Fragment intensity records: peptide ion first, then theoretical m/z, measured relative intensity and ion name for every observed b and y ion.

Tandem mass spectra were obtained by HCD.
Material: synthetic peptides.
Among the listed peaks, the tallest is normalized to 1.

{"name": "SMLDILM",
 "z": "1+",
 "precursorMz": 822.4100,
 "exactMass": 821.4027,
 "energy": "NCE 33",
 "mzs": [673.359,560.275,447.191,332.164,263.142,219.080],
 "intensities": [0.03,0.23,1.00,0.21,0.13,0.64],
 "assignment": ["b6","b5","b4","b3","y2","b2"]}

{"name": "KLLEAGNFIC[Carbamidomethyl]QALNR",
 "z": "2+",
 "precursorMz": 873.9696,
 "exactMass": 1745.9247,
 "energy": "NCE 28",
 "mzs": [1505.753,1392.669,1263.626,1192.589,1135.568,1021.525,986.567,874.456,873.483,761.372,753.380,601.342,555.350,484.313,473.283,402.246,355.270,289.162,175.119],
 "intensities": [0.01,0.03,0.04,0.04,0.01,0.02,0.01,1.00,0.21,0.04,0.01,0.01,0.02,0.02,0.02,0.01,0.02,0.01,0.02],
 "assignment": ["y13","y12","y11","y10","y9","y8","b9","y7","b8","y6","y13(2+)","y5","b5","b4","y4","y3","b3","y2","y1"]}

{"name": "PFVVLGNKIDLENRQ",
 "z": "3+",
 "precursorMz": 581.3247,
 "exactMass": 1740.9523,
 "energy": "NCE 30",
 "mzs": [1299.702,1186.617,1129.596,1015.553,887.458,855.509,822.957,774.374,749.423,727.414,699.889,659.347,650.354,613.371,593.812,565.302,556.349,546.263,542.313,508.280,484.800,443.265,417.220,344.197,303.178,245.128,147.076],
 "intensities": [0.04,0.09,0.02,0.06,0.34,0.05,0.48,0.64,1.00,0.03,0.81,0.26,0.65,0.03,0.40,0.06,0.09,0.16,0.05,0.09,0.02,0.21,0.16,0.52,0.02,0.91,0.07],
 "assignment": ["y11","y10","y9","y8","y7","b8","y14(2+)","y6","y13(2+)","b7","y12(2+)","y5","y11(2+)","b6","y10(2+)","y9(2+)","b5","y4","b10(2+)","y8(2+)","b9(2+)","b4","y3","b3","y2","b2","y1"]}

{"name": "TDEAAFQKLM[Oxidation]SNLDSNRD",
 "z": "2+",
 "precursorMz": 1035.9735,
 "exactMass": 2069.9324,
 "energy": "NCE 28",
 "mzs": [1583.748,1580.726,1436.680,1308.621,1180.526,1151.540,1067.442,969.455,927.936,920.407,891.421,863.415,833.375,827.896,792.378,763.326,719.332,718.844,654.814,635.267,606.248,491.221,488.199,417.162,346.124,290.146,217.082],
 "intensities": [0.17,0.17,0.25,0.42,0.58,0.17,0.50,0.25,0.75,0.50,0.17,0.42,0.17,0.33,0.42,0.17,0.17,0.17,0.08,0.33,0.33,1.00,0.50,0.25,0.17,0.08,0.08],
 "assignment": ["y13","b14","y12","y11","y10","b10","y9","b17(2+)","y16(2+)","y8","b8","y15(2+)","y7","y14(2+)","y13(2+)","b7","y6","y12(2+)","y11(2+)","b6","y5","y4","b5","b4","b3","y2","b2"]}

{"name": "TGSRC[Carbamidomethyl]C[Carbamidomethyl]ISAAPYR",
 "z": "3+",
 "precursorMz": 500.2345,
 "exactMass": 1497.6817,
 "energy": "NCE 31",
 "mzs": [1064.461,993.424,922.387,835.355,777.425,722.271,699.324,670.814,664.341,627.298,577.309,562.240,506.272,497.216,461.697,435.235,402.210,361.639,338.182,281.624,253.640,218.121,175.119,159.076],
 "intensities": [0.01,0.03,0.03,0.07,0.06,0.28,0.23,0.20,1.00,0.02,0.46,0.05,0.34,0.02,0.07,0.46,0.02,0.12,0.03,0.01,0.04,0.10,0.09,0.12],
 "assignment": ["b10","b9","b8","b7","y7","b6","y12(2+)","y11(2+)","y6","y10(2+)","y5","b5","y4","b9(2+)","b8(2+)","y3","b4","b6(2+)","y2","b5(2+)","y4(2+)","y3(2+)","y1","b2"]}

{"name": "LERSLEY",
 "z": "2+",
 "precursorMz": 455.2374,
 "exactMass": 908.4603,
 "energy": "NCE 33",
 "mzs": [796.384,728.394,667.341,486.267,243.134,182.081],
 "intensities": [0.32,0.14,0.68,0.74,1.00,0.46],
 "assignment": ["y6","b6","y5","b4","b2","y1"]}